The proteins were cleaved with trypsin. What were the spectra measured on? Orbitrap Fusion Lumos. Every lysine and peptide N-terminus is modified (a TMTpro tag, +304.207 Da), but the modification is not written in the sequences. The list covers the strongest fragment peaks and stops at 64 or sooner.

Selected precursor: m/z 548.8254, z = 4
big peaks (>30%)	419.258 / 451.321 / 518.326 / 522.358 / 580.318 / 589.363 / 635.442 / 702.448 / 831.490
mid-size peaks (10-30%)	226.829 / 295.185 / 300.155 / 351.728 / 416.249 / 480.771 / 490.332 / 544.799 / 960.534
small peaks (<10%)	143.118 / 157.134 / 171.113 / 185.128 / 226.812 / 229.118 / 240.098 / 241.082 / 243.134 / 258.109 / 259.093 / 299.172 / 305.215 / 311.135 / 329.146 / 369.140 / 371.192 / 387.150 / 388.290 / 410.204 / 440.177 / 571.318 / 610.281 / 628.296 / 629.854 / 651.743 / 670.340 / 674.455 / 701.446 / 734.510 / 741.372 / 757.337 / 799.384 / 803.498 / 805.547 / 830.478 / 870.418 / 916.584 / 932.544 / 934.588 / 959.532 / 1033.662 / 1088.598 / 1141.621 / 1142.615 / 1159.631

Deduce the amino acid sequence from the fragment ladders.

The precursor ion at m/z 548.8254 carries charge 4+, so its neutral mass is 2191.272 Da.

Here is the y series, read from the C-terminus and starting from water plus a proton (19.018):
y1 451.321: +432.303 = K(+304.21)
y2 522.358: +71.037 = A
y3 635.442: +113.084 = L/I
y4 734.510: +99.068 = V
y5 805.547: +71.037 = A
y6 934.588: +129.041 = E
y7 1033.662: +99.074 = V
From the last y ion to the whole peptide (MH+): 1158.62 = a stretch of undetermined residues

b ladder as read from the N-terminus, with a proton (1.007) as the base:
b1 419.258: +418.251 = N with the terminal +304.21
b2 518.326: +99.068 = V
b3 589.363: +71.037 = A
b4 702.448: +113.085 = L/I
b5 831.490: +129.042 = E
b6 960.534: +129.044 = E
b7 1088.598: +128.064 = Q
b8 1159.631: +71.033 = A

The peptide that matches is NVALEEQAVEAVLAK, with a calculated mass of 2191.271 Da. The ladders do not distinguish L from I.

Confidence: 99%
Explained peaks:
451.321  y1
522.358  y2
635.442  y3
734.510  y4
805.547  y5
934.588  y6
1033.662  y7
419.258  b1
518.326  b2
589.363  b3
702.448  b4
831.490  b5
960.534  b6
1088.598  b7
1159.631  b8
916.584  y6-H2O
1141.621  b8-H2O
490.332  a2
674.455  a4
803.498  a5
932.544  a6
143.118  VA-CO internal
157.134  AL-CO internal
171.113  VA internal
185.128  AL internal
229.118  VE internal
240.098  EQ-H2O internal
241.082  EE-H2O internal
243.134  LE internal
258.109  EQ internal
259.093  EE internal
299.172  QAV internal
300.155  AVE internal
311.135  EQA-H2O internal
329.146  EQA internal
369.140  EEQ-H2O internal
371.192  AVEA internal
387.150  EEQ internal
305.215  tag ion
1142.615  b8-H2O iso1